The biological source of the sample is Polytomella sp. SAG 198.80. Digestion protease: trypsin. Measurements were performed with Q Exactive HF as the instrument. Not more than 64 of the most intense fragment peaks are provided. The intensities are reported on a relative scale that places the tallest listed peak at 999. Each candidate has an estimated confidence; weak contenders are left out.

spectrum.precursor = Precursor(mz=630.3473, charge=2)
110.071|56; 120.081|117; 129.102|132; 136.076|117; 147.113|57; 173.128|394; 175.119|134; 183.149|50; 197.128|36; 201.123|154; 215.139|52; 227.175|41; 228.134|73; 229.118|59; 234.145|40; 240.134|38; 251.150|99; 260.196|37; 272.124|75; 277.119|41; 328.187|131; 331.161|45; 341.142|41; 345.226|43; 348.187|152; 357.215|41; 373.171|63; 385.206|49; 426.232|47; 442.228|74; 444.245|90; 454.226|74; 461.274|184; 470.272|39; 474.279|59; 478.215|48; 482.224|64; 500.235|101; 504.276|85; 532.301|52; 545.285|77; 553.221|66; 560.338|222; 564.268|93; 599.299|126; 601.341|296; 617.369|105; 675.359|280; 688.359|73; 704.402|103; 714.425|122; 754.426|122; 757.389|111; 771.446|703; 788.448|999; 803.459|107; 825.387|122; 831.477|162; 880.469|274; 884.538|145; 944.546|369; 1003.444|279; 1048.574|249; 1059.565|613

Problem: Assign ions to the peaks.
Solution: y1 147.113 | y2 234.145 | y3 348.187 | y4 461.274 | y5 560.338 | y7 788.448 | y9 944.546 | y10 1059.565 | b2 201.123 | b4 373.171 | y1-H2O 129.102 | y3-NH3 331.161 | y4-NH3 444.245 | b5-H2O 454.226 | a2 173.128 | internal LN 228.134 | internal LD 229.118 | internal DGV 272.124 | internal VLD 328.187 | internal LDGV 385.206 | internal DVLN 442.228

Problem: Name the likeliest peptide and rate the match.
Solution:
1. SLDGVLDVLNSK (prob. 99%)

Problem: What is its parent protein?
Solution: Anaphase-promoting complex subunit 4 WD40 domain-containing protein (PPAR00522_LOCUS13987, A0A7S0V747, Polytomella parva), residues 719 to 730.